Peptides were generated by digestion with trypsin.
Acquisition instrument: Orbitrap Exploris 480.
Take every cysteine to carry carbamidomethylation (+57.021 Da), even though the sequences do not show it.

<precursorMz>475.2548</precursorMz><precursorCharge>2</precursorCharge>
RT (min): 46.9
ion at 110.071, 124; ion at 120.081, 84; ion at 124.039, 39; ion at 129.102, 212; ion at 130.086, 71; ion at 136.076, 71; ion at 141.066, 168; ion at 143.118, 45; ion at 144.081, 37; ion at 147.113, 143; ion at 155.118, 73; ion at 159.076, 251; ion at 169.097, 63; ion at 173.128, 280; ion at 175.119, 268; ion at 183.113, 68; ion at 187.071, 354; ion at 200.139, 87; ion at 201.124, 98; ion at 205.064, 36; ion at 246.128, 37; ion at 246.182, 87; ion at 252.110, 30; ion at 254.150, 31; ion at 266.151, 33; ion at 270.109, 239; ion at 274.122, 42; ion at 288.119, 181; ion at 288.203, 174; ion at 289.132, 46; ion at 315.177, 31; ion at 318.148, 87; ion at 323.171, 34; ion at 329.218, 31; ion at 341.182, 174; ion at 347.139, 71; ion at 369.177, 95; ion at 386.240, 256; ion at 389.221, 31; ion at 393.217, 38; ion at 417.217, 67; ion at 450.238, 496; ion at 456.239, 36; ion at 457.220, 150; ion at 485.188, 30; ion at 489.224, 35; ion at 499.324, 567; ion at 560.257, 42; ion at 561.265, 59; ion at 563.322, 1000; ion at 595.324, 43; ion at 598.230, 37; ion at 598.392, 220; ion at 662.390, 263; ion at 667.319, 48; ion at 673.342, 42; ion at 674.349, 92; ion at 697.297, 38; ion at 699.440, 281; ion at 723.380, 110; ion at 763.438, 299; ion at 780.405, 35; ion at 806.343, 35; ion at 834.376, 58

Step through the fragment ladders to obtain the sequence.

Taking the precursor at m/z 475.2548 with its charge of 2+, we get a neutral mass of 948.495 Da.

The y ions, taken from the C-terminus, build up from water plus a proton (19.018):
y1 147.113: +128.095 = K
y2 246.182: +99.069 = V
y3 393.217: +147.035 = M(+15.99)
y4 450.238: +57.021 = G
y5 563.322: +113.084 = L/I
y6 662.390: +99.068 = V
y7 763.438: +101.048 = T
Gap between the last y ion and the whole peptide (MH+): 186.06 = possibly W, or A + D, or E + G (order not shown)

Start at 1.007 (a proton) and follow the b series from the N-terminus:
b ion 187.071: +186.064 = possibly W, or A + D, or E + G (order not shown)
b ion 288.119: +101.048 = T

Combined: [186.064]TVLGM[Oxidation]VK. These steps give only the mass of each gap. L stands for leucine or isoleucine, which have the same mass.

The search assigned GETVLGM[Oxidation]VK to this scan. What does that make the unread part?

186.064 = GE (calculated 186.064)
The peptide's calculated mass is 948.495 Da.

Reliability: almost certain
Annotation:
129.102  y1-H2O
130.086  y1-NH3
147.113  y1
159.076  a2
173.128  TV-CO internal
183.113  TV-H2O internal
187.071  b2
201.124  TV internal
205.064  GM[Oxidation] internal
246.182  y2
270.109  b3-H2O
288.119  b3
318.148  LGM[Oxidation] internal
329.218  y3-CH4SO
369.177  b4-H2O
386.240  y4-CH4SO
393.217  y3
417.217  VLGM[Oxidation] internal
450.238  y4
499.324  y5-CH4SO
563.322  y5
598.392  y6-CH4SO
662.390  y6
699.440  y7-CH4SO
763.438  y7